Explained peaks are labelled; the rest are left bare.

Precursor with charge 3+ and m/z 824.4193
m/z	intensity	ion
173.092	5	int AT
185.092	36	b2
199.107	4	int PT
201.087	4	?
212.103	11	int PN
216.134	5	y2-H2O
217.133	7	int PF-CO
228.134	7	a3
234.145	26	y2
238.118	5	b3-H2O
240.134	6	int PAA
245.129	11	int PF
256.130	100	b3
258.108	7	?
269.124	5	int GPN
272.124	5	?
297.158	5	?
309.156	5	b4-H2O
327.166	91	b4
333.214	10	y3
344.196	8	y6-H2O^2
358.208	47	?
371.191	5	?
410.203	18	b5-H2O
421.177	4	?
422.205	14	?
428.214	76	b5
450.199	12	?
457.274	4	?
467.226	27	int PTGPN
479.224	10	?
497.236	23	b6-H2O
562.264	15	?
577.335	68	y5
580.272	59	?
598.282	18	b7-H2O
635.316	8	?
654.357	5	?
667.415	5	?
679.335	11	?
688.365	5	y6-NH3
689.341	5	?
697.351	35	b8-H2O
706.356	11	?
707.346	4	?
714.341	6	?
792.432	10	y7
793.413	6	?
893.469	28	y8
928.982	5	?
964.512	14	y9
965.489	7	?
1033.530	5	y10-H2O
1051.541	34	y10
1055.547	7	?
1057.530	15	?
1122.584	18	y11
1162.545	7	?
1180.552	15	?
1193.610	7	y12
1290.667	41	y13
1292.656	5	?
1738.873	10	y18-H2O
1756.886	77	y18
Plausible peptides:
- [Acetyl]-AAAATSTVPTGPNPAASATSQPFVSK [99%]
Modifications: acetylation on the N-terminus | Explained intensity: 73% | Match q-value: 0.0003 | Measured neutral mass: 2470.236 Da | Stretches of unproven order: A1-A2, S6-V8, P9-N13, S20-Q21, P22-F23, S25-K26

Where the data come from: The sample was sourced from Verticillium dahliae JR2. Sample conditions: strain: JR2; material: mycelium; medium: simulated xylem medium; time: 2 days; extract: GFP pull-down eluate. The protease used was trypsin. For these measurements the instrument was Q Exactive HF. Multiply charged fragments may be listed at their singly charged m/z, since the data were charge-deconvoluted.